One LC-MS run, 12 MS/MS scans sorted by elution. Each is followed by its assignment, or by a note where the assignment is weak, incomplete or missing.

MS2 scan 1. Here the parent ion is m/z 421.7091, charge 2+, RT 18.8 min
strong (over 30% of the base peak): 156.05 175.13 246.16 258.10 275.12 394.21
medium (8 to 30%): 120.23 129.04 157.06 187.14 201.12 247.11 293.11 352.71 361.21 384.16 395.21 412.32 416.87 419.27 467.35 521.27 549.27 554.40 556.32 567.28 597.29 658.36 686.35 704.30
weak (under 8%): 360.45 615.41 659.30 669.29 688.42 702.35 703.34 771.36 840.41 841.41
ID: AEGPGGAGAR (prob. 0.60); or something else (prob. 0.40)
Fragment ions: y1 175.13, y2 246.16, y7^2 293.11, y9 771.36, b2 201.12, b3 258.10, b5 412.32, b8 597.29, y7-H2O 567.28, b5-H2O 394.21, a5 384.16, b5-H2O iso1 395.21

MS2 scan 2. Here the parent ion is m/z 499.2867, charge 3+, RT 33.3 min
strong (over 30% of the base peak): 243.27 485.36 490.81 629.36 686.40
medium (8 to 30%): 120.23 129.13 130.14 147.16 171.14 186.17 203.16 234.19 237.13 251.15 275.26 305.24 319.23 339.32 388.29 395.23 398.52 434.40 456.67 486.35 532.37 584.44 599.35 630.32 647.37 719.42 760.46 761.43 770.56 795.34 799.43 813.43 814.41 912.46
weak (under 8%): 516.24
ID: LGHCFAPSVVPLKK (prob. 0.90)
Fragment ions: y1 147.16, y2 275.26, y3 388.29, y4 485.36, y4^2 243.27, y5 584.44, y7 770.56, y8^2 434.40, b2 171.14, b6 629.36, b8 813.43, b9 912.46, b9^2 456.67, y1-H2O 129.13, imm. F 120.23, y4 iso1 486.35, b6 iso1 630.32

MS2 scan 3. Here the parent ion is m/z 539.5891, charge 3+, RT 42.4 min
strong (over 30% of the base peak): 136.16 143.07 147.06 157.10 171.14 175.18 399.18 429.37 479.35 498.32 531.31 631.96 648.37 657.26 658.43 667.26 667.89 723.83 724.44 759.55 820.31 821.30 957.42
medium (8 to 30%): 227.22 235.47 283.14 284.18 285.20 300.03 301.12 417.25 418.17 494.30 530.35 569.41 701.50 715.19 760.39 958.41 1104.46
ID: VALAGTFHYYSCER (prob. 0.90)
Fragment ions: y1 175.18, y4 494.30, y5 657.26, y6 820.31, y7 957.42, y7^2 479.35, y8 1104.46, y10^2 631.96, y11^2 667.26, y12^2 723.83, y13^2 759.55, b2 171.14, b3 284.18, b8^2 399.18, y1-H2O 157.10, b12-H2O^2 648.37, a2 143.07, imm. Y 136.16, y6 iso1 821.30, y7 iso1 958.41

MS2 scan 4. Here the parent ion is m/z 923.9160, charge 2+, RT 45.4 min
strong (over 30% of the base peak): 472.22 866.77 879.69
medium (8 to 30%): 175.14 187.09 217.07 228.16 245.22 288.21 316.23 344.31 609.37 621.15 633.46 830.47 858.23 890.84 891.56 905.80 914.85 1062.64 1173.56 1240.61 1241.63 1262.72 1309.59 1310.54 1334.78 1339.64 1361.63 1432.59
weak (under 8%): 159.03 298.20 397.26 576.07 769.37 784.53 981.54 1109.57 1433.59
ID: M[+15.9949]LVQCM[+15.9949]QDQEHPSIR (prob. 0.90)
Fragment ions: y1 175.14, y2 288.21, y4 472.22, y5 609.37, y7 866.77, p-H2O^2 914.85

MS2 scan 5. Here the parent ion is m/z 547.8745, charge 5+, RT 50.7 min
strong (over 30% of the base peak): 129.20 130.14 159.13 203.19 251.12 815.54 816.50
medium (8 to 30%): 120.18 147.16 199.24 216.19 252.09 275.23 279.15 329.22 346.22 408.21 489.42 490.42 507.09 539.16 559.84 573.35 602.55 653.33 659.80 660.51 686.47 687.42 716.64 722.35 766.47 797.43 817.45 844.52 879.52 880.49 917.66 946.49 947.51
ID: none found

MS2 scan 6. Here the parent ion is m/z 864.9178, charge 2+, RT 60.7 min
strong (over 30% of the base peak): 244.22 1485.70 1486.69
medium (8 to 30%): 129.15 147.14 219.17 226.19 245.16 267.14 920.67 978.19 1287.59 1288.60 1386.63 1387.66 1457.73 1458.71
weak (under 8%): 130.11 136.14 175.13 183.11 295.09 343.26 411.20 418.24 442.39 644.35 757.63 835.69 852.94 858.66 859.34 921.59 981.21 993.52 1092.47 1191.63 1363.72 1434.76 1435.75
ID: none found

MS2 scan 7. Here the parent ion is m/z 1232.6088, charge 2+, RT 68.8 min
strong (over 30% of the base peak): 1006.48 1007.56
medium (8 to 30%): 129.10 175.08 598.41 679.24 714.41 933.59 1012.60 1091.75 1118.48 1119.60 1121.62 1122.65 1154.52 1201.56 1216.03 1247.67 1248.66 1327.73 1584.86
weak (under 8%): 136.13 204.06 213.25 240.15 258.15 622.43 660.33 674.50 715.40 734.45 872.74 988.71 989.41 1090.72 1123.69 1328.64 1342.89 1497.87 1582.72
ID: unidentified

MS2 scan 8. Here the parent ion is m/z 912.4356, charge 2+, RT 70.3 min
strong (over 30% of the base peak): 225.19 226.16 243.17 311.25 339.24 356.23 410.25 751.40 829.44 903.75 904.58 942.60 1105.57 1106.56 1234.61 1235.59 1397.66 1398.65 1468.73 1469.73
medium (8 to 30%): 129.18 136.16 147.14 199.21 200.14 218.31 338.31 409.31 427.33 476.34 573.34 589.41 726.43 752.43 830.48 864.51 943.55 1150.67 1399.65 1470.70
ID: QNIAYEYLCHLEEAK (prob. 0.90)
Fragment ions: y1 147.14, y2 218.31, y4 476.34, y5 589.41, y6 726.43, y7 829.44, y8 942.60, y9 1105.57, y10 1234.61, y11 1397.66, y12 1468.73, b2 243.17, b3 356.23, b4 427.33, y1-H2O 129.18, b2-H2O 225.19, b3-H2O 338.31, b3-NH3 339.24, b4-H2O 409.31, b4-NH3 410.25, b5-NH3 573.34, b7-H2O 864.51, p-H2O^2 903.75, imm. Y 136.16, y7 iso1 830.48, y8 iso1 943.55, y9 iso1 1106.56, y11 iso1 1398.65, y12 iso1 1469.73

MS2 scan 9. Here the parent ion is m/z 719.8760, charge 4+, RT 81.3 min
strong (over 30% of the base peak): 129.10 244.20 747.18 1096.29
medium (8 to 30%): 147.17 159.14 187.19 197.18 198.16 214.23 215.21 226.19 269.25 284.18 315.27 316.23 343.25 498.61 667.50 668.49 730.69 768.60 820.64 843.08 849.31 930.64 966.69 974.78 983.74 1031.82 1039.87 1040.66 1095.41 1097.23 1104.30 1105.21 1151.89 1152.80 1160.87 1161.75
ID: AGSVELLGAM[+15.9949]AYCAPKQLSSCLPNIVPK (prob. 0.90)
Fragment ions: y1 147.17, y2 244.20, y3 343.25, y6 667.50, y18^2 966.69, y21^2 1104.30, y22^2 1160.87, b2 129.10, b4 315.27, y2-H2O 226.19, b3-H2O 198.16, y6 iso1 668.49

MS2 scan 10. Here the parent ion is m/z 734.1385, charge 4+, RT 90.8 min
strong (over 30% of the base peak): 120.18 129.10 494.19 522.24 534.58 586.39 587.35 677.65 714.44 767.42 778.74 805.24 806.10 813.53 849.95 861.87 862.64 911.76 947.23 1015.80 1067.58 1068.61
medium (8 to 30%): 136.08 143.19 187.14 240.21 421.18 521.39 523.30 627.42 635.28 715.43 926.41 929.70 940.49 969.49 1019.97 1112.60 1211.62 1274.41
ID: no reliable match

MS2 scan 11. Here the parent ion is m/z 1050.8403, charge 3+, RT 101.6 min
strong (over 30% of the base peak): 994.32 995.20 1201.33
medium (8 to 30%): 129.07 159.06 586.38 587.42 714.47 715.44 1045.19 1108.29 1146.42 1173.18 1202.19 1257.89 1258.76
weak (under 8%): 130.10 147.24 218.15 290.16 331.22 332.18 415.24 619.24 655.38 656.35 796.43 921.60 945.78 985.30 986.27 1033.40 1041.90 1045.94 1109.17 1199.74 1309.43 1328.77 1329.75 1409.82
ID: WM[+15.9949]EACLGEDLPPTTELEEGLRNGVYLAK (prob. 0.90)
Fragment ions: y1 147.24, y2 218.15, y3 331.22, y17^2 945.78, y18^2 994.32, y20^2 1108.29, y22^2 1201.33, y23^2 1257.89, y24^2 1309.43, y1-H2O 129.07, b5-H2O 619.24, b10-H2O 1146.42, p-H2O^3 1045.19, imm. W 159.06

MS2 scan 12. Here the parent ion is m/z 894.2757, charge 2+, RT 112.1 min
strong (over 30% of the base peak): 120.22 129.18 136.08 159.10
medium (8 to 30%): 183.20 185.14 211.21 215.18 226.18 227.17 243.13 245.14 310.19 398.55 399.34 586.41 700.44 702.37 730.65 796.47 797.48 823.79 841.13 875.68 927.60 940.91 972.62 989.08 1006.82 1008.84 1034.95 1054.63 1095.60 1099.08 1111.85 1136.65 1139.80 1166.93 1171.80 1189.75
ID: unidentified

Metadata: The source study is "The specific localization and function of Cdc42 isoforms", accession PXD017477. In terms of species, the sample is from Homo sapiens. GFP-Trap pull-down from transfected HEK cell lysates, on-bead trypsin/LysC digestion, C18 StageTip desalting; nanoLC C18 50 cm, 100 min gradient, Orbitrap Fusion with HCD and ion-trap MS/MS; Sequest HT/Proteome Discoverer search results (.msf). Recorded for this sample: strain: HEK; material: cell lysate; extract: GFP-Trap immunoprecipitation, on-bead trypsin/LysC digest; time: 2 days after transfection. The proteins were cleaved with trypsin. Spectra were recorded on Orbitrap Fusion using HCD fragmentation. MS2 resolution: low (0.5 m/z tolerance).